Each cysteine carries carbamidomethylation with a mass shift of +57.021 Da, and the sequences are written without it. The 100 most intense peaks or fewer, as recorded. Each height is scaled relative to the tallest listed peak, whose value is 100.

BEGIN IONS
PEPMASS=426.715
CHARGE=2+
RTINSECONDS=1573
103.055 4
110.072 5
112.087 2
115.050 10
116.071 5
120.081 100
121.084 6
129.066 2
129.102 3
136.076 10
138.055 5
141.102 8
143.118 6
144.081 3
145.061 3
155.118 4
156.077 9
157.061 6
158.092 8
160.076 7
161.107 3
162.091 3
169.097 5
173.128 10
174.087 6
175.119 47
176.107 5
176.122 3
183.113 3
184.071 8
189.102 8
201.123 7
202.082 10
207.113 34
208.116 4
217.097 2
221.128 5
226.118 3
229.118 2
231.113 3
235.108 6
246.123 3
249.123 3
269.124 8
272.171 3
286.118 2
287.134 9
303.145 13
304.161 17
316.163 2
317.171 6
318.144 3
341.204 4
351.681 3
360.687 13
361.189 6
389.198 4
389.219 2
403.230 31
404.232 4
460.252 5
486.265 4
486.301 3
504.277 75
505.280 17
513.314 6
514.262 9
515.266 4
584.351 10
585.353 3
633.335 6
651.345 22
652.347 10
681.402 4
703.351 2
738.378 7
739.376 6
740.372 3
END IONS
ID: GGSFTVER
Match probability: 0.99
Formula: C36H57N11O13; Calculated mass: 851.4137 Da; Explained intensity: 73%; Neutral mass: 851.415 Da
Fragment assignments: imm. R-NH3 (112.087), b_2 (115.050), imm. F (120.081), imm. F M+1 (121.084), int. GS (145.061), y_1-NH3 (158.092), int. TV-CO (173.128), a_3 (174.087), y_1 (175.119), y_1 M+1 (176.122), int. TV-H2O (183.113), b_3-H2O (184.071), int. TV (201.123), b_3 (202.082), int. SF-CO (207.113), int. SF-CO M+1 (208.116), int. SF-H2O (217.097), int. FT-CO (221.128), int. VE (229.118), int. FT-H2O (231.113), int. SF (235.108), int. FT (249.123), y_2-NH3 (287.134), y_2 (304.161), y_5-H2O(2+) (317.171), y_6-H2O(2+) (360.687), y_6-H2O(2+) M+1 (361.189), y_7-H2O(2+) (389.198), y_3 (403.230), y_3 M+1 (404.232), y_4-H2O (486.265), y_4 (504.277), y_4 M+1 (505.280), y_5-H2O (633.335), y_5 (651.345), y_5 M+1 (652.347), y_6 (738.378), y_6 M+1 (739.376), y_6 M+2 (740.372)

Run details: Species of origin: Synechococcus elongatus PCC 7942 = FACHB-805. The study examines how thylakoid membranes and photosynthetic complexes are formed in the cyanobacterium Synechococcus elongatus PCC 7942. Thylakoid biogenesis was modulated by light: cultures were grown 14 days under growth light or high light, then the high-light culture was moved to low light for 5 days. Thylakoid membrane proteomes were compared across these stages by label-free quantification. Recorded for this sample: strain: PCC 7942; material: isolated thylakoid membranes; genotype: wild type; medium: BG11; treatment: growth light (40 µmol photons m-2 s-1); time: 14 days. Proteolysis was carried out with trypsin. Note that the instrument was Q Exactive.